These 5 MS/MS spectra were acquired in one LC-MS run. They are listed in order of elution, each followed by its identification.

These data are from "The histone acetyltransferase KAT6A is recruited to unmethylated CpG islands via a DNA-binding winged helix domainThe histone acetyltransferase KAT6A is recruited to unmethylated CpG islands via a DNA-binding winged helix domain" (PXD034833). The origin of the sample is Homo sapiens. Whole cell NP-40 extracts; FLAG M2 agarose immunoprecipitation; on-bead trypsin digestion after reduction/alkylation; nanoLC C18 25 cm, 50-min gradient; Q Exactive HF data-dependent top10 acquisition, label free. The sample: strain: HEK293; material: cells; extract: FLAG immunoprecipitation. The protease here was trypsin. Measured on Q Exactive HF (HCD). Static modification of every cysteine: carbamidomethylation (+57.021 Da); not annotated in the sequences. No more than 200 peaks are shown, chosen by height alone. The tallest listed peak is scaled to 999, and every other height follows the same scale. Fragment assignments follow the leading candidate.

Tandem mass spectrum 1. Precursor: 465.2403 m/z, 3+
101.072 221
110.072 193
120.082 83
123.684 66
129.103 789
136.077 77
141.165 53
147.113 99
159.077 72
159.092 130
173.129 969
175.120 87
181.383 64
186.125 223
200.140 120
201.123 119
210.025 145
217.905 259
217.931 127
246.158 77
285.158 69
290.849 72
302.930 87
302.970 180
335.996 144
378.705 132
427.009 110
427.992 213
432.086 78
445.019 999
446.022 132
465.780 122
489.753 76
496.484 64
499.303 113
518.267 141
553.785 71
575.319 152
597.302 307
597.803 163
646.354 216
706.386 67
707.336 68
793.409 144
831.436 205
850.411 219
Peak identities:
| m/z | ion |
|---|---|
| 129.10 | y1-H2O |
| 147.11 | y1 |
| 159.09 | imm(W) |
| 173.13 | a2 |
| 201.12 | b2 |
| 489.75 | y9(2+) |
| 518.27 | y10(2+) |
| 553.79 | y11(2+) |
| 597.30 | y12(2+) |
| 597.80 | y12(2+) isotope |
| 850.41 | y8 |
Assignment: TVSAGKGSATSNWK
Probability: 90%
Alternatives: nothing close
Mods: none; Precursor neutral mass: 1392.699 Da

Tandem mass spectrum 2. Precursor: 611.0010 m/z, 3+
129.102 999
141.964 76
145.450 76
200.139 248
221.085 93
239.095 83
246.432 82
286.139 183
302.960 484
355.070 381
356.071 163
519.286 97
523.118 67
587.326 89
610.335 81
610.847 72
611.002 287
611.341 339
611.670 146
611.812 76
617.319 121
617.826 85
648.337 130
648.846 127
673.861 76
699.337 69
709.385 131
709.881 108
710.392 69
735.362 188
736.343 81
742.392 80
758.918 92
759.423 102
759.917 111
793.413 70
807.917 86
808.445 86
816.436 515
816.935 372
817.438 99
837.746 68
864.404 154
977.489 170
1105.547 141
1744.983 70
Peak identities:
| m/z | ion |
|---|---|
| 129.10 | y1-H2O |
| 200.14 | b2 |
| 286.14 | int. DVA |
| 519.29 | y4 |
| 587.33 | y15(3+) |
| 611.00 | precursor(3+) |
| 611.34 | precursor(3+) isotope |
| 611.67 | precursor(3+) 2nd isotope |
| 617.32 | y10(2+) |
| 617.83 | y10(2+) isotope |
| 648.34 | y5 |
| 673.86 | y11(2+) |
| 709.39 | y12(2+) |
| 709.88 | y12(2+) isotope |
| 735.36 | y6 |
| 758.92 | y13(2+) |
| 759.42 | y13(2+) isotope |
| 759.92 | y13(2+) 2nd isotope |
| 807.92 | y14-NH3(2+) |
| 816.44 | y14(2+) |
| 816.94 | y14(2+) isotope |
| 817.44 | y14(2+) 2nd isotope |
| 864.40 | y7 |
| 977.49 | y8 |
| 1105.55 | y9 |
Assignment: AKDVAIKQIESESERK
Probability: 99%
Alternatives: nothing close
Mods: none; Precursor neutral mass: 1829.981 Da

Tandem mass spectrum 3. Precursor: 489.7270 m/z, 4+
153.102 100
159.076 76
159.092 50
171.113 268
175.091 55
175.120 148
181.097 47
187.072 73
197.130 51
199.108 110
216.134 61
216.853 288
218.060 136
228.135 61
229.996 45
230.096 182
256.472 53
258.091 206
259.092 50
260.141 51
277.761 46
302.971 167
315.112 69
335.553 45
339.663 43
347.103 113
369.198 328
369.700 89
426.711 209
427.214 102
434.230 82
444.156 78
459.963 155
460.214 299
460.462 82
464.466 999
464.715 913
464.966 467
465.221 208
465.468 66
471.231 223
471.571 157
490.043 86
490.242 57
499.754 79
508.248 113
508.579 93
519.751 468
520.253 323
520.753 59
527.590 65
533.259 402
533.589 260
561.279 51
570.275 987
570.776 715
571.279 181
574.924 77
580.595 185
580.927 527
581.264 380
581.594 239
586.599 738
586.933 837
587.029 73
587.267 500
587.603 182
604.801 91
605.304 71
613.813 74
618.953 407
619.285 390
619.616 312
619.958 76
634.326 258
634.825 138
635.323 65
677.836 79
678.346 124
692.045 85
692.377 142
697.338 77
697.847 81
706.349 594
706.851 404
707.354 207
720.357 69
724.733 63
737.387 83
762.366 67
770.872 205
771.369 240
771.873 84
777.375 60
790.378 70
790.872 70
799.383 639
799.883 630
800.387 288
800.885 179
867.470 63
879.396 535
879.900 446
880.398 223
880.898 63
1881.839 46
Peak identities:
| m/z | ion |
|---|---|
| 159.08 | int. GE-CO |
| 159.09 | imm(W) |
| 171.11 | a2 |
| 175.12 | y1 |
| 181.10 | b2-H2O |
| 187.07 | int. GE |
| 199.11 | b2 |
| 216.13 | int. SK |
| 218.06 | int. CG |
| 230.10 | int. PC-CO |
| 258.09 | int. PC |
| 259.09 | int. PC isotope |
| 315.11 | int. PCG |
| 347.10 | int. CGE |
| 369.20 | y5(2+) |
| 369.70 | y5(2+) isotope |
| 426.71 | y6(2+) |
| 427.21 | y6(2+) isotope |
| 444.16 | int. PCGE |
| 464.47 | y15(4+) |
| 464.72 | y15(4+) isotope |
| 464.97 | y15(4+) 2nd isotope |
| 465.22 | y15(4+) 3rd isotope |
| 471.23 | y11(3+) |
| 519.75 | y7(2+) |
| 520.25 | y7(2+) isotope |
| 520.75 | y7(2+) 2nd isotope |
| 533.26 | y13(3+) |
| 533.59 | y13(3+) isotope |
| 570.28 | y8(2+) |
| 570.78 | y8(2+) isotope |
| 571.28 | y8(2+) 2nd isotope |
| 586.60 | y14(3+) |
| 586.93 | y14(3+) isotope |
| 587.27 | y14(3+) 2nd isotope |
| 587.60 | y14(3+) 3rd isotope |
| 618.95 | y15(3+) |
| 619.29 | y15(3+) isotope |
| 619.62 | y15(3+) 2nd isotope |
| 634.33 | y9(2+) |
| 634.83 | y9(2+) isotope |
| 635.32 | y9(2+) 2nd isotope |
| 677.84 | y10(2+) |
| 697.34 | y11-H2O(2+) |
| 697.85 | y11-NH3(2+) |
| 706.35 | y11(2+) |
| 706.85 | y11(2+) isotope |
| 707.35 | y11(2+) 2nd isotope |
| 720.36 | y5-NH3 |
| 737.39 | y5 |
| 762.37 | y12-NH3(2+) |
| 770.87 | y12(2+) |
| 771.37 | y12(2+) isotope |
| 771.87 | y12(2+) 2nd isotope |
| 790.38 | y13-H2O(2+) |
| 799.38 | y13(2+) |
| 799.88 | y13(2+) isotope |
| 800.39 | y13(2+) 2nd isotope |
| 800.89 | y13(2+) 3rd isotope |
| 879.40 | y14(2+) |
| 879.90 | y14(2+) isotope |
| 880.40 | y14(2+) 2nd isotope |
| 880.90 | y14(2+) 3rd isotope |
Assignment: TPCGEGSKTWDRFQMR
Probability: 99%
Alternatives: nothing close
Mods: only the fixed ones; Precursor neutral mass: 1954.879 Da

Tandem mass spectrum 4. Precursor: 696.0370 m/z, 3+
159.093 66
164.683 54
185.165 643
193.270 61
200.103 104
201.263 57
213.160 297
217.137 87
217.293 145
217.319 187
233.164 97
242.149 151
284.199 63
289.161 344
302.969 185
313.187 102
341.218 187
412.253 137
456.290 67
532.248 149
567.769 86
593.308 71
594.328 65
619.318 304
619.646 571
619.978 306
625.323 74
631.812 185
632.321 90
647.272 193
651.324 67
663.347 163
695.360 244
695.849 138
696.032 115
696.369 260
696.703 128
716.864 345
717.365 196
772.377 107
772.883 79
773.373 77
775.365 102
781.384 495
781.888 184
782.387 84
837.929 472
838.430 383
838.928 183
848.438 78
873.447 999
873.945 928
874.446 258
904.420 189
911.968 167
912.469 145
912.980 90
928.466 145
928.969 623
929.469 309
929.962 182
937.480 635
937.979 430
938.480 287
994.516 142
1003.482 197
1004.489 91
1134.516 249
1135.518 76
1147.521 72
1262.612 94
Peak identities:
| m/z | ion |
|---|---|
| 185.17 | a2 |
| 200.10 | int. QA |
| 213.16 | b2 |
| 242.15 | int. LQ |
| 289.16 | y3 |
| 313.19 | int. LQA |
| 341.22 | b3 |
| 412.25 | b4 |
| 532.25 | y5 |
| 567.77 | y10(2+) |
| 625.32 | y17(3+) |
| 631.81 | y11(2+) |
| 647.27 | y6 |
| 696.03 | precursor(3+) |
| 696.37 | precursor(3+) isotope |
| 696.70 | precursor(3+) 2nd isotope |
| 716.86 | y13(2+) |
| 717.37 | y13(2+) isotope |
| 772.38 | y14-H2O(2+) |
| 772.88 | y14-H2O(2+) isotope |
| 775.37 | y7 |
| 781.38 | y14(2+) |
| 781.89 | y14(2+) isotope |
| 782.39 | y14(2+) 2nd isotope |
| 837.93 | y15(2+) |
| 838.43 | y15(2+) isotope |
| 838.93 | y15(2+) 2nd isotope |
| 873.45 | y16(2+) |
| 873.95 | y16(2+) isotope |
| 874.45 | y16(2+) 2nd isotope |
| 904.42 | y8 |
| 928.47 | y17-H2O(2+) |
| 928.97 | y17-NH3(2+) |
| 929.47 | y17-NH3(2+) isotope |
| 937.48 | y17(2+) |
| 937.98 | y17(2+) isotope |
| 938.48 | y17(2+) 2nd isotope |
| 1003.48 | y9 |
| 1004.49 | y9 isotope |
| 1134.52 | y10 |
| 1135.52 | y10 isotope |
| 1262.61 | y11 |
Assignment: VLQALEGLKMVEKDQDGGR
Probability: 99%
Alternatives: nothing close
Mods: none; Precursor neutral mass: 2085.089 Da

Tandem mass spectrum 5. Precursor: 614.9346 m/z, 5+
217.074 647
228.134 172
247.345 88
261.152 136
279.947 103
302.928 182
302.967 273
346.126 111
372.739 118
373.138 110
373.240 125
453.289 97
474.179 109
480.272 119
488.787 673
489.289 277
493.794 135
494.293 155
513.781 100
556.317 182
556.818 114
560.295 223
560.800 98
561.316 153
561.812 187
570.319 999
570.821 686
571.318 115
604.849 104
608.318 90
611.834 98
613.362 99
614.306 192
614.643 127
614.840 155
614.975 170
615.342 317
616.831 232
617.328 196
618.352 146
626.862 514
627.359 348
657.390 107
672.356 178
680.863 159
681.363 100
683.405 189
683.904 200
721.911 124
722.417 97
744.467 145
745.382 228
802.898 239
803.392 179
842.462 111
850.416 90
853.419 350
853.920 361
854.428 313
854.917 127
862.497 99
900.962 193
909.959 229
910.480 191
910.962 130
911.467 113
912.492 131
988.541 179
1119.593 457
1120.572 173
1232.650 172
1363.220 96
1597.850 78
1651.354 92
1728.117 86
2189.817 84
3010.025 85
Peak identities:
| m/z | ion |
|---|---|
| 228.13 | int. LN |
| 261.15 | y2 |
| 372.74 | y6(2+) |
| 453.29 | b4 |
| 474.18 | int. TDEQ |
| 480.27 | b9-NH3(2+) |
| 488.79 | b9(2+) |
| 489.29 | b9(2+) isotope |
| 560.30 | y9(2+) |
| 560.80 | y9(2+) isotope |
| 561.32 | b10-H2O(2+) |
| 561.81 | b10-NH3(2+) |
| 570.32 | b10(2+) |
| 570.82 | b10(2+) isotope |
| 571.32 | b10(2+) 2nd isotope |
| 608.32 | y10-NH3(2+) |
| 616.83 | y10(2+) |
| 617.33 | y10(2+) isotope |
| 618.35 | b11-NH3(2+) |
| 626.86 | b11(2+) |
| 627.36 | b11(2+) isotope |
| 672.36 | y11-NH3(2+) |
| 680.86 | y11(2+) |
| 681.36 | y11(2+) isotope |
| 683.41 | b12(2+) |
| 683.90 | b12(2+) isotope |
| 744.47 | y6 |
| 745.38 | y12(2+) |
| 802.90 | y13(2+) |
| 842.46 | y7-NH3 |
| 853.42 | y14(2+) |
| 853.92 | y14(2+) isotope |
| 854.43 | y14(2+) 2nd isotope |
| 900.96 | y15-H2O(2+) |
| 909.96 | y15(2+) |
| 988.54 | y8 |
| 1119.59 | y9 |
| 1232.65 | y10 |
Assignment: RKPAPAQLNYLLTDEQIMEDLRTLNK
Probability: 99%
Alternatives: nothing close
Mods: none; Precursor neutral mass: 3069.637 Da